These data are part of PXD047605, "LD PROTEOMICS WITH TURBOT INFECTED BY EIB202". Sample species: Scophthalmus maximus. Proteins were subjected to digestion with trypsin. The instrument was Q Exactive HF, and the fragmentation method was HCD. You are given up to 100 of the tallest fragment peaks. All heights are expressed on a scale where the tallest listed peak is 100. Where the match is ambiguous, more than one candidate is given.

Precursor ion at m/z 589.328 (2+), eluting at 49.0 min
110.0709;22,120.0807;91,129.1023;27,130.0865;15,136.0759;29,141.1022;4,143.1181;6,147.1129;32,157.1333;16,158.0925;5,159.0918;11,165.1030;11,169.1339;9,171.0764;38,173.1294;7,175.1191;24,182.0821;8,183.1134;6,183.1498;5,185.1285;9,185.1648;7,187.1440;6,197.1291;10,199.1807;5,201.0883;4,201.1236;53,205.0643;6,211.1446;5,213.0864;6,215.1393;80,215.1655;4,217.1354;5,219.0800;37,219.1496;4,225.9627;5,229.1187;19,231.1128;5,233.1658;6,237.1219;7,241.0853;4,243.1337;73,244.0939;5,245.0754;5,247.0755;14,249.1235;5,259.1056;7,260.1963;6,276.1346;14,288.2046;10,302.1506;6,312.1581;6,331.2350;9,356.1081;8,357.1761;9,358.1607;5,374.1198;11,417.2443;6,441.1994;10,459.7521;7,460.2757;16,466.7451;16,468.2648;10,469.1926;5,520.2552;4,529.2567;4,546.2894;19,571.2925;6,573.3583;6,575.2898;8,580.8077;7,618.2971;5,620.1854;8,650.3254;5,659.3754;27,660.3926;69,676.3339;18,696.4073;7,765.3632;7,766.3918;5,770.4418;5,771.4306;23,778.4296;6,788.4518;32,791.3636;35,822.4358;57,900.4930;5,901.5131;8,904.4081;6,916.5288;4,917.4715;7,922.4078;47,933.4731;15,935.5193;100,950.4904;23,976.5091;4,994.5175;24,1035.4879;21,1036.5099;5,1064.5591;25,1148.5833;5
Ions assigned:
- 147.1129: y1+
- 260.1963: y2+
- 331.2350: y3+
- 460.2757: y4+
- 573.3583: y5+
- 660.3926: y6+
- 788.4518: y7+
- 935.5193: y8+
- 468.2648: y8++
- 1064.5591: y9+
- 243.1337: b2+
- 129.1023: y1-H2O+
- 130.0865: y1-NH3+
- 770.4418: y7-H2O+
- 771.4306: y7-NH3+
- 459.7521: y8-NH3++
- 215.1393: a2+
- 580.8077: prec-NH3++
- 120.0807: imm F
Top hit: LEFQSLEALK
How sure: high, 99%
Modified residues: none
Elemental formula: C54H88N12O17
Theoretical neutral mass: 1176.6390 Da
Matched intensity: 40%
Bonds covered: 9 of 9
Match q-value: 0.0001
Looks chimeric with: DLQYLEELR, 2+, precursor 589.80. Ions: y1+ 175.1191, b2+ 229.1187, y2+ 288.2046, b3+ 357.1761, y3+ 417.2443, y4+ 546.2894, y5+ 659.3754, y6+ 822.4358, y7+ 950.4904